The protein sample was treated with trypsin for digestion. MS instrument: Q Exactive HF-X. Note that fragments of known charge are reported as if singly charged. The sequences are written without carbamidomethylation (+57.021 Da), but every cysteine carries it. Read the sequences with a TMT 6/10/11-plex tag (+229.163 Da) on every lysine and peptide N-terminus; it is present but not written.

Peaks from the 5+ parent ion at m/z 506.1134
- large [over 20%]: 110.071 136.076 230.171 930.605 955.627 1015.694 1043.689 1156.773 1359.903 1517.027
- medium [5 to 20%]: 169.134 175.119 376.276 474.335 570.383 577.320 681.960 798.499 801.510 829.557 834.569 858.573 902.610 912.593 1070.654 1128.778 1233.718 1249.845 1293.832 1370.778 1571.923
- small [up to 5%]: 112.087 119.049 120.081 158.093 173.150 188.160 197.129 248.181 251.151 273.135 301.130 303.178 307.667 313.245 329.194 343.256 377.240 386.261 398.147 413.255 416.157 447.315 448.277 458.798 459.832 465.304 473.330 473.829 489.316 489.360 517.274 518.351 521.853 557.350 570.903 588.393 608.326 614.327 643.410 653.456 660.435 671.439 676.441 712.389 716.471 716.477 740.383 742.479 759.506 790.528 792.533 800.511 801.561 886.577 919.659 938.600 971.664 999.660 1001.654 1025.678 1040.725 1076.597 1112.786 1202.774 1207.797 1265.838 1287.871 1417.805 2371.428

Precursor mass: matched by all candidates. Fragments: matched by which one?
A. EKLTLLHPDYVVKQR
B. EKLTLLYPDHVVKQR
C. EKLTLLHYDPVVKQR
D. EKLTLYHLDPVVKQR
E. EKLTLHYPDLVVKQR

C
Looking at matched b and y ions, we get 13 for A, 11 for B, 16 for C, 12 for D and 10 for E.

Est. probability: 99%
Annotated peaks: 110.071 -> Imm-H | 112.087 -> Imm-R-NH3 | 136.076 -> Imm-Y | 158.093 -> y_1-NH3 | 169.134 -> PV-CO internal | 175.119 -> y_1 | 197.129 -> PV internal | 230.171 -> cleaved tag | 251.151 -> LH internal | 273.135 -> HY-CO internal | 301.130 -> HY internal | 303.178 -> y_2 | 416.157 -> HYD internal | 570.383 -> b_6-NH3++ | 643.410 -> y_3-NH3 | 653.456 -> PVVK internal | 660.435 -> y_3 | 716.471 -> b_2 | 742.479 -> y_4-NH3 | 759.506 -> y_4 | 801.561 -> a_3 | 829.557 -> b_3 | 858.573 -> y_5 | 902.610 -> a_4 | 912.593 -> b_4-H2O | 930.605 -> b_4 | 938.600 -> y_6-NH3 | 955.627 -> y_6 | 1015.694 -> a_5 | 1025.678 -> b_5-H2O | 1043.689 -> b_5 | 1070.654 -> y_7 | 1128.778 -> a_6 | 1156.773 -> b_6 | 1233.718 -> y_8 | 1265.838 -> a_7 | 1293.832 -> b_7 | 1370.778 -> y_9 | 1571.923 -> b_9